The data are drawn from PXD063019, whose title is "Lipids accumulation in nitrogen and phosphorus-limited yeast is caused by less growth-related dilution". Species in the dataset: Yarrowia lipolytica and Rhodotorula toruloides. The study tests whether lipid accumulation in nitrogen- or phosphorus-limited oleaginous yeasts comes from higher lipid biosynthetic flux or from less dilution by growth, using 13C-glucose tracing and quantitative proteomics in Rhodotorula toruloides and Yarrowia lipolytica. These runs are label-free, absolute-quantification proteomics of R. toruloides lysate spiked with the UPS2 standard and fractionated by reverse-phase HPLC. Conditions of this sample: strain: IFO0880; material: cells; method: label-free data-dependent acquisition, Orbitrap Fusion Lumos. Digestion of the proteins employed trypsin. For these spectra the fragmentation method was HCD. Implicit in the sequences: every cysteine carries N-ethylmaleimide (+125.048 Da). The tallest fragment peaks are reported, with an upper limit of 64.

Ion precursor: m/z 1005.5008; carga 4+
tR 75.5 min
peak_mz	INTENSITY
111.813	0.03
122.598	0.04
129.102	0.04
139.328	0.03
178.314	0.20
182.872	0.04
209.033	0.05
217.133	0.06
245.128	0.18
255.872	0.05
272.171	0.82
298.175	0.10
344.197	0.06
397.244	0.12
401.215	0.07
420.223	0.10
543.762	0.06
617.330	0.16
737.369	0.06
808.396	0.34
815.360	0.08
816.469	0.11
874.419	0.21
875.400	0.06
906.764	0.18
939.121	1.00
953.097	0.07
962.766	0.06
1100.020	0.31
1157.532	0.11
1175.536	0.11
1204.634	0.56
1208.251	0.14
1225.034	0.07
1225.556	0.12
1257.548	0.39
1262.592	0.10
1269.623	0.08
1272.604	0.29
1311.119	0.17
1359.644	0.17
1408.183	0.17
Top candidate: SPIVPPPGAPYGAPPPPLDPYGRPPMDAGAPPPSSAYDPR
Probability correct: 90%
Formula: C185H272N46O53S; Explained intensity: 65%; Bonds covered: 11 of 39; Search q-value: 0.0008
Peaks accounted for: y2 at 272.171 | b3 at 298.175 | b4 at 397.244 | internal PPPGA at 420.223 | y10 2+ at 543.762 | internal PPPPLD at 617.330 | b9 at 816.469 | y25 3+ at 874.419 | y8-NH3 at 875.400 | y26 3+ at 906.764 | y27 3+ at 939.121 | y21 2+ at 1100.020 | y22 2+ at 1157.532 | b13 at 1204.634 | y36 3+ at 1208.251 | y24 2+ at 1262.592 | y25 2+ at 1311.119 | y26 2+ at 1359.644 | y27 2+ at 1408.183